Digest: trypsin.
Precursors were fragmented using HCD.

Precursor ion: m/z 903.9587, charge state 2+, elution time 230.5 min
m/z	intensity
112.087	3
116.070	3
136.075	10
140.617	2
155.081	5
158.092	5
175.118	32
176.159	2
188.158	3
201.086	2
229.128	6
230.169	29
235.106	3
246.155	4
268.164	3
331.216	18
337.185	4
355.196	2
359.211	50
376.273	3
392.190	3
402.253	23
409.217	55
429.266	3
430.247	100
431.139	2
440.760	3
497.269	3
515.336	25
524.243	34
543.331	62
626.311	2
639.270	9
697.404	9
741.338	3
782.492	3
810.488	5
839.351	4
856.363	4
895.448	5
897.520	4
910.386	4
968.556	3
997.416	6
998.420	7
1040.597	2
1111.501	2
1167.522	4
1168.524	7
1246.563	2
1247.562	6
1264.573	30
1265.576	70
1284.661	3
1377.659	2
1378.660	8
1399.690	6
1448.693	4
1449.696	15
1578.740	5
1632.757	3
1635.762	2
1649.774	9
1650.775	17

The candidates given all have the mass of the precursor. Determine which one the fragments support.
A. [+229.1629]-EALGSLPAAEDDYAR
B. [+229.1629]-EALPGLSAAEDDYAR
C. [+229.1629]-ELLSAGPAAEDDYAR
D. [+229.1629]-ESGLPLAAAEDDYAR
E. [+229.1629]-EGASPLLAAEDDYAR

The peptide is [+229.1629]-EALPGLSAAEDDYAR (B).

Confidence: confident
Ions assigned: 430.247 (b2), 543.331 (b3), 409.217 (y3), 359.211 (b1), 524.243 (y4), 175.118 (y1), 1264.573 (y12), 230.169 (cleaved tag), 515.336 (a3), 402.253 (a2), 331.216 (a1), 136.075 (immonium Y), 697.404 (b5), 639.270 (y5), 998.420 (y9 iso1), 229.128 (y2-NH3), 997.416 (y9), 158.092 (y1-NH3), 155.081 (internal PG), 810.488 (b6), 1167.522 (y11), 246.155 (y2), 1448.693 (y14), 839.351 (y7), 897.520 (b7), 910.386 (y8), 392.190 (y3-NH3), 268.164 (internal LPG), 782.492 (a6), 235.106 (internal YA), 968.556 (b8), 112.087 (immonium R-NH3), 497.269 (internal PGLSAA), 355.196 (internal PGLS), 1377.659 (y13), 1246.563 (y12-H2O), 201.086 (internal AE), 431.139 (internal AEDD)